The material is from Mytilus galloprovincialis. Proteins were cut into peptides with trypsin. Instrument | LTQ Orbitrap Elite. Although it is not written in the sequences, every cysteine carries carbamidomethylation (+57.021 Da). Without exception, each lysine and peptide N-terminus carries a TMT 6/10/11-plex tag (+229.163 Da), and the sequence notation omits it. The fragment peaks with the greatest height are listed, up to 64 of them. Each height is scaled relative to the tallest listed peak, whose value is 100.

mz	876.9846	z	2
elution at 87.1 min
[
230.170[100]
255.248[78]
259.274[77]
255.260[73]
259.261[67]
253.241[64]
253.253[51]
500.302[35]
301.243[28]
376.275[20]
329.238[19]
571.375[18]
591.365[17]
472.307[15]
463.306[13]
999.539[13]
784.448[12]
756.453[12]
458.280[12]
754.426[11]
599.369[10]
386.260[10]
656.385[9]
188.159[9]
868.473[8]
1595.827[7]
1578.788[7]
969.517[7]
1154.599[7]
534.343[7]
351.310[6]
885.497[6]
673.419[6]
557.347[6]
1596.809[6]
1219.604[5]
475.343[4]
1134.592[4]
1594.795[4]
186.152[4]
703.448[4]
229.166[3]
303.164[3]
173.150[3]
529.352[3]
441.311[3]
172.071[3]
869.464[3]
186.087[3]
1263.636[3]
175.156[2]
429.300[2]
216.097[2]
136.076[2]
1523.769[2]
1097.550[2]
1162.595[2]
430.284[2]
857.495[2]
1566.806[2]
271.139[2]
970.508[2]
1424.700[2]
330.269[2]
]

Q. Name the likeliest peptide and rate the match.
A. VGNVGQTNYGASK
Probability correct: 99%

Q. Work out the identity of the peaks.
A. imm(Y) at 136.08 | internal GAS at 216.10 | intact tag at 230.17 | internal GNV at 271.14 | a1 at 301.24 | b1 at 329.24 | y1 at 376.28 | b2 at 386.26 | y2 at 463.31 | a3 at 472.31 | b3 at 500.30 | y3 at 534.34 | a4 at 571.38 | y4 at 591.37 | b4 at 599.37 | b5 at 656.39 | y5 at 754.43 | a6 at 756.45 | b6 at 784.45 | y6 at 868.47 | b7 at 885.50 | y7 at 969.52 | b8 at 999.54 | y9 at 1154.60 | b9 at 1162.60

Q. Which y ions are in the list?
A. y1, y2, y3, y4, y5, y6, y7 and y9.